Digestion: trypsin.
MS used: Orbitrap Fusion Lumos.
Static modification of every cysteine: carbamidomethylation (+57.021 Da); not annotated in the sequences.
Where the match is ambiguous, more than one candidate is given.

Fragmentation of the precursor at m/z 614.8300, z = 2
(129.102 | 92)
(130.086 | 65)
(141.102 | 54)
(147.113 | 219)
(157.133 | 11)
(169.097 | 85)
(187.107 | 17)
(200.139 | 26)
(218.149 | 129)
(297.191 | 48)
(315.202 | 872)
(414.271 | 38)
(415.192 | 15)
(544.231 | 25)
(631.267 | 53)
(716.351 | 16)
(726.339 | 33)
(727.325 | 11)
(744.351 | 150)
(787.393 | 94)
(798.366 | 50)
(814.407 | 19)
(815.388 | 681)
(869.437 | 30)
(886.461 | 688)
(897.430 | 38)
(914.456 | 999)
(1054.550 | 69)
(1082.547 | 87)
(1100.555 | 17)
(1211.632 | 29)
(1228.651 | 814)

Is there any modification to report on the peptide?
No modifications to list.

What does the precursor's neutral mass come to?
From (m/z − 1.00728) × 2 we get 1227.645 Da.

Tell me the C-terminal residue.
K, lysine.

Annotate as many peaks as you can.
y1 +K at 147.113, y2 +A at 218.149, y3 +P at 315.202, y4 +V at 414.271, b3 +REE at 415.192, b4 +E at 544.231, b5 +S at 631.267, b6 +L at 744.351, b7 +A at 815.388, b8 +V at 914.456, b10 +PA at 1082.547, y1-H2O at 129.102, y1-NH3 at 130.086, y2-H2O at 200.139, y3-H2O at 297.191, b6-H2O at 726.339, b6-NH3 at 727.325, b7-NH3 at 798.366, b8-NH3 at 897.430, a6 at 716.351, a7 at 787.393, a8 at 886.461, a10 at 1054.550, precursor at 1228.651, internal-PA-CO at 141.102, internal-PA at 169.097

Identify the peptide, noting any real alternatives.
REEESLAVPAK
Chance of being right: 99%

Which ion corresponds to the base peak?
At m/z 914.456: b8, corresponding to the first 8 residues (REEESLAV), charge 1+.

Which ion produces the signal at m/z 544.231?
The peak at m/z 544.231 comes from b4, that is, the first 4 residues (REEE), charge 1+.

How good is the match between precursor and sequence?
Theory gives m/z 614.8302; the error is then -0.4 ppm.